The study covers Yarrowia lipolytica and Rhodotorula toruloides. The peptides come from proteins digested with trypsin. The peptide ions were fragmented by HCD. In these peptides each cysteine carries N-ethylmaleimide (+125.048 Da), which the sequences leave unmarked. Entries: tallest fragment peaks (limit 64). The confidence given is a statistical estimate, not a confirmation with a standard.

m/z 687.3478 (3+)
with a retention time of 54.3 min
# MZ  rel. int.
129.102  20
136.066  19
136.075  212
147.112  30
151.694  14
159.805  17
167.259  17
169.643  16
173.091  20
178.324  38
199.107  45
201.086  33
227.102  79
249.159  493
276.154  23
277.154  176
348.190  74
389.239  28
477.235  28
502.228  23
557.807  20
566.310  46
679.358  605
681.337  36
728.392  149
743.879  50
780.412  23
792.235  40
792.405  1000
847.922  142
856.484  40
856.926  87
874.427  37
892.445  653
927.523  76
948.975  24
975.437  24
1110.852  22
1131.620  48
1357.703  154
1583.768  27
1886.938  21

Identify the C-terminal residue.
Arginine, written R.

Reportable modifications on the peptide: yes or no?
No modifications to list.

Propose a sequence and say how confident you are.
YIAEPEPEGFAKPEEVVR
Confidence: 99%
Runners-up: n/a

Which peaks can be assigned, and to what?
y14++ 792.405, y16++ 892.445, y12++ 679.358, a2 249.159, immonium Y 136.075, b2 277.154, y12 1357.703, y6 728.392, y15-H2O++ 847.922, y15++ 856.926, internal EP 227.102, y8 927.523, b3 348.190, y13++ 743.879, y10 1131.620, y10++ 566.310, internal EP-CO 199.107, y7 856.484, internal AE 201.086, b4 477.235, internal PEGFA 502.228, internal AE-CO 173.091

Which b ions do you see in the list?
b2, b3 and b4.

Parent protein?
2-oxoglutarate dehydrogenase, mitochondrial (Rt10032_c10g4322, A0A511KK61, Rhodotorula toruloides), residues 1120 to 1137; number of other genes with the same peptide: 3.

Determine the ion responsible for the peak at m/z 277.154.
m/z 277.154 is identified as b2, representing the first 2 residues (YI), charge 1+.

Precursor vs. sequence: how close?
Theoretical m/z = 687.3494, thus error = -2.3 ppm.